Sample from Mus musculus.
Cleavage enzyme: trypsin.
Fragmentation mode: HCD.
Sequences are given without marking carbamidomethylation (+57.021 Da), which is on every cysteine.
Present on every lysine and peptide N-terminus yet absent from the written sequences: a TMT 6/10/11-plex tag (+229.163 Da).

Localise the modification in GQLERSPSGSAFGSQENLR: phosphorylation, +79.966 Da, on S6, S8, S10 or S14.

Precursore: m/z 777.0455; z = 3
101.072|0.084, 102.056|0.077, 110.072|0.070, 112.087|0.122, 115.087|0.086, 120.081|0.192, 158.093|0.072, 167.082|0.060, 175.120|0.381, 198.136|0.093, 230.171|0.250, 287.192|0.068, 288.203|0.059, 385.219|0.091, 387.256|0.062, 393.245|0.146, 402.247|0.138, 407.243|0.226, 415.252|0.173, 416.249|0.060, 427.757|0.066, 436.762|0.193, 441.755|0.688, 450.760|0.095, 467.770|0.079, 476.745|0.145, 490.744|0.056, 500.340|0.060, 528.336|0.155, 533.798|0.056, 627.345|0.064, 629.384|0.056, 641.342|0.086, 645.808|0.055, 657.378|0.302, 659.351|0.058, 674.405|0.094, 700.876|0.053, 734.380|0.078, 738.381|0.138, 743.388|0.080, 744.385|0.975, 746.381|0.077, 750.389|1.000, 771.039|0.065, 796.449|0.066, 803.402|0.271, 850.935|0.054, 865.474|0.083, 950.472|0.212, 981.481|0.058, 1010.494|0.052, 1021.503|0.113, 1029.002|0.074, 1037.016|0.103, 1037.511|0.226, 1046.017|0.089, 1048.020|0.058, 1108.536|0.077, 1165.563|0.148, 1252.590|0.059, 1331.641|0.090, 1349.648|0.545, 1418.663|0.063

The modification resides on S6; written in full, GQLERS(ph)PSGSAFGSQENLR. b6²⁺ at 490.744, y12 at 1252.590 and y13 at 1349.648 can be matched with the modification on S6, but not with it on S8. Ion(s) y10 at 1108.536, y11 at 1165.563 and y13 at 1349.648: match for S6, no match for S10. The modification must be on S6, not on S14, to fit y7 at 803.402, y8 at 950.472 and y13 at 1349.648.

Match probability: 0.99
Fragment annotation: prec-H3PO4³⁺ 744.385 | b6-H3PO4²⁺ 441.755 | y13 1349.648 | y1 175.120 | b4 657.378 | y7 803.402 | whole tag 230.171 | b5²⁺ 407.243 | y8 950.472 | imm. F 120.081 | b2 415.252 | b3 528.336 | y11 1165.563 | y3 402.247 | imm. R-NH3 112.087 | y9 1021.503 | y3-NH3 385.219 | y13-H2O 1331.641 | y5-H2O 641.342 | imm. Q 101.072 | b13-H3PO4²⁺ 743.388 | y6 746.381 | imm. E 102.056 | y10 1108.536 | y1-NH3 158.093 | b1 287.192 | b5-NH3 796.449 | prec-H2O³⁺ 771.039 | y14-H3PO4 1418.663 | a2 387.256 | a3 500.340 | y2 288.203 | y12 1252.590 | y5 659.351 | a4 629.384 | b8-H3PO4²⁺ 533.798 | b6²⁺ 490.744 | b10-H2O²⁺ 645.808 | b15-H3PO4²⁺ 850.935